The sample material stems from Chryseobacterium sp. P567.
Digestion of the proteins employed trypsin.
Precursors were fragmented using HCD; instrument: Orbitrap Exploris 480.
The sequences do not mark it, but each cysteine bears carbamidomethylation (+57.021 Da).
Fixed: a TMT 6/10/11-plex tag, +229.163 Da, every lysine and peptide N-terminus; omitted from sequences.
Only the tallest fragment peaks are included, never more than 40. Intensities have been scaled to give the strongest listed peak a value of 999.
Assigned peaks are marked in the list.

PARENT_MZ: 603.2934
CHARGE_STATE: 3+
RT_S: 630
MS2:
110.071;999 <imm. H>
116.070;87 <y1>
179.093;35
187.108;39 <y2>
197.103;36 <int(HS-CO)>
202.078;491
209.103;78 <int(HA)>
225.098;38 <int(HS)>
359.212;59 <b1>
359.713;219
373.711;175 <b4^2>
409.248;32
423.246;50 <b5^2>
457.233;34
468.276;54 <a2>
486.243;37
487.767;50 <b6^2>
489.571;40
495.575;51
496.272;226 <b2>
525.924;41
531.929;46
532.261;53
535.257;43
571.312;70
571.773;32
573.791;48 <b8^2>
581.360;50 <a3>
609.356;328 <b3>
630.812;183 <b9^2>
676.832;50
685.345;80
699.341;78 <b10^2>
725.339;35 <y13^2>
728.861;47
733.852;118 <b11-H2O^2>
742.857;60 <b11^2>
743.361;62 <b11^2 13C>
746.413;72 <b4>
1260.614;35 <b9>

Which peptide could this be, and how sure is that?
EHIHVEGDNHSHAP (99%)

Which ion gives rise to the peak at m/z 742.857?
m/z 742.857 is identified as b11^2, representing the first 11 residues (EHIHVEGDNHS), charge 2+.